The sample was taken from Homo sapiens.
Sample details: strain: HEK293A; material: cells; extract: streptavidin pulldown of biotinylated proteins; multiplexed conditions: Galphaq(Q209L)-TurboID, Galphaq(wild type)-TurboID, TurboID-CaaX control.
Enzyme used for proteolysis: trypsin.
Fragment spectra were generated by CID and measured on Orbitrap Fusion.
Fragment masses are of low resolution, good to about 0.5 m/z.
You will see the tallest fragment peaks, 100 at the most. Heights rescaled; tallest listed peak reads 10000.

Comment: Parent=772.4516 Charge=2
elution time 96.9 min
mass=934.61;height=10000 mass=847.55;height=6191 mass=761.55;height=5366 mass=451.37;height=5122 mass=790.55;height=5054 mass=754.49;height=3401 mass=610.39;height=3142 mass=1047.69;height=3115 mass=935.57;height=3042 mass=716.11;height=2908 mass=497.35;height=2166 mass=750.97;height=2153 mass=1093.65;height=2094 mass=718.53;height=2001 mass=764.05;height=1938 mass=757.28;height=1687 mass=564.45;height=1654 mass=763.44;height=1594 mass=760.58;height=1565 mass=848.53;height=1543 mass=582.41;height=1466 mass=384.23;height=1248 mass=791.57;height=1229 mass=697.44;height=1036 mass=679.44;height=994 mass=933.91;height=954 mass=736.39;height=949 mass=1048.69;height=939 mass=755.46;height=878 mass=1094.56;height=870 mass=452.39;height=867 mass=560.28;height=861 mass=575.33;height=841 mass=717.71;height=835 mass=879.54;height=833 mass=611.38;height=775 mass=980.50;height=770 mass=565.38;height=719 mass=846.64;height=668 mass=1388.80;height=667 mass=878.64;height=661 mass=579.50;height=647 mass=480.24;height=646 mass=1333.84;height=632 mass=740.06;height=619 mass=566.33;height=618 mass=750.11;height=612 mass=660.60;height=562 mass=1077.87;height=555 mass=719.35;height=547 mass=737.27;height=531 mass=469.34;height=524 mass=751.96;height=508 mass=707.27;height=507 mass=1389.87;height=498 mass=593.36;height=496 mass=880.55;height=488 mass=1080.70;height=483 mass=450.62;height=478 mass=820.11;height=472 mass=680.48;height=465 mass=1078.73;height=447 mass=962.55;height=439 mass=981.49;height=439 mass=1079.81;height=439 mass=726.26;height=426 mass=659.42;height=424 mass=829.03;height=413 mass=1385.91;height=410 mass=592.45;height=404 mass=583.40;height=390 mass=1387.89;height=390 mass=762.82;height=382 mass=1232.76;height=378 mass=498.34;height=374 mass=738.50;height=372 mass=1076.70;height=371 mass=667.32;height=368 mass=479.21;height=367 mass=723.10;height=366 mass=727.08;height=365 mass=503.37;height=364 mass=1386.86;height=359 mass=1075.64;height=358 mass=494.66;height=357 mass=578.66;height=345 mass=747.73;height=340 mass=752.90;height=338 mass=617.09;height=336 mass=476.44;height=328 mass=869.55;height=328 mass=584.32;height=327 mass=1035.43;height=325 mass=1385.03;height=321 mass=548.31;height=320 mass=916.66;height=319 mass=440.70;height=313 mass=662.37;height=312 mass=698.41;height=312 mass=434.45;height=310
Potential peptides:
1. LPTGQISGPEIK[+304.2071]	0.99
Modifications: a TMTpro tag on K12 | Theoretical neutral mass: 1542.8942 Da | Matched intensity: 63% | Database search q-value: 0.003 | Protein's organism: Homo sapiens | Precursor neutral mass: 1542.889 Da | Order not fixed by the main ion series: G4-Q5, P9-E10
Ions assigned:
ion	m/z
y1	451.37
y1 13C	452.39
a5	469.34
b5-NH3	480.24
b5	497.35
b5 13C	498.34
y2	564.45
y2 13C	565.38
a6	582.41
b6-H2O	592.45
b6-NH3	593.36
b6	610.39
b6 13C	611.38
b7-H2O	679.44
b7	697.44
b7 13C	698.41
y11 2+	716.11
b8-H2O	736.39
b8-H2O 13C	737.27
b8	754.49
b8 13C	755.46
parent-H2O 2+	763.44
y4	790.55
y4 13C	791.57
y5	847.55
y5 13C	848.53
y6-H2O	916.66
y6	934.61
y6 13C	935.57
b10-H2O	962.55
b10	980.50
b10 13C	981.49
y7	1047.69
y7 13C	1048.69
b11-H2O	1075.64
b11-NH3	1076.70
b11	1093.65
b11 13C	1094.56
y9	1232.76
y10	1333.84